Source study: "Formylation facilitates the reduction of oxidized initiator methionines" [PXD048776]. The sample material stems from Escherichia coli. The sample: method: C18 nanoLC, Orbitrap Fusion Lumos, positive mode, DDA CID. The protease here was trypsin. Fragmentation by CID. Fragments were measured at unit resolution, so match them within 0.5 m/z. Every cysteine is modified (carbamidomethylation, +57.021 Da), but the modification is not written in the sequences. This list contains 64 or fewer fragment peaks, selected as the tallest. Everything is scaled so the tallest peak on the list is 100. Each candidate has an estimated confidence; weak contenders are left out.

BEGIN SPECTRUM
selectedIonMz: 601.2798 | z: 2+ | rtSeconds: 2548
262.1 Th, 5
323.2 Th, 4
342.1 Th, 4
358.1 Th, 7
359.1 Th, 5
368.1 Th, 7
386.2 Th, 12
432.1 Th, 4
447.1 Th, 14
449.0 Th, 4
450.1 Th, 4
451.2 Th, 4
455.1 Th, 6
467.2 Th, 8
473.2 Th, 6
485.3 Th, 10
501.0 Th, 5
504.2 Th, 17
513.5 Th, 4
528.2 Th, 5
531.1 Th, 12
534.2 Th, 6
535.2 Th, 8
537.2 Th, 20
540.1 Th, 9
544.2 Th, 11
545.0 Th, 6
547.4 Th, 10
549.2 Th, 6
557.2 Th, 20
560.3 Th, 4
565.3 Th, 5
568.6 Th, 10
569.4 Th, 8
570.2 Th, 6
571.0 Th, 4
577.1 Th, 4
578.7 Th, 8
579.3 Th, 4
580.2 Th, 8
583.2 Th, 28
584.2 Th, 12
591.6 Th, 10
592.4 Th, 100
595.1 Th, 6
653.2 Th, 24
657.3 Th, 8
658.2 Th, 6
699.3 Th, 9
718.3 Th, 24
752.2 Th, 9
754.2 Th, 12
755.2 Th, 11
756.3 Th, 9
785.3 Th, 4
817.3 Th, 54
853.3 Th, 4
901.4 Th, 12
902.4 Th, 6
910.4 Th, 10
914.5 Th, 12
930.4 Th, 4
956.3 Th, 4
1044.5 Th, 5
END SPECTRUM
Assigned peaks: 262.1 (y2 +SR), 540.1 (y4 +M[+31.9898]D), 653.2 (y5 +I), 752.2 (y6 +V), 853.3 (y7 +T), 910.4 (y8 +G), 537.2 (y9^2 +Y), 450.1 (b5), 549.2 (b6 +V), 432.1 (b5-H2O), 531.1 (b6-H2O), 592.4 (p-H2O^2)
Peptide call: GAYGTVIM[+31.9898]DSR - 90%
Modifications: dioxidation on M8 | Formula: C49H80N14O19S | Monoisotopic mass: 1200.5445 Da | Precursor mass error: +0.5 ppm | Explained intensity: 30% | Backbone bonds with an ion: 7 of 10 | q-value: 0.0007 | Measured neutral mass: 1200.545 Da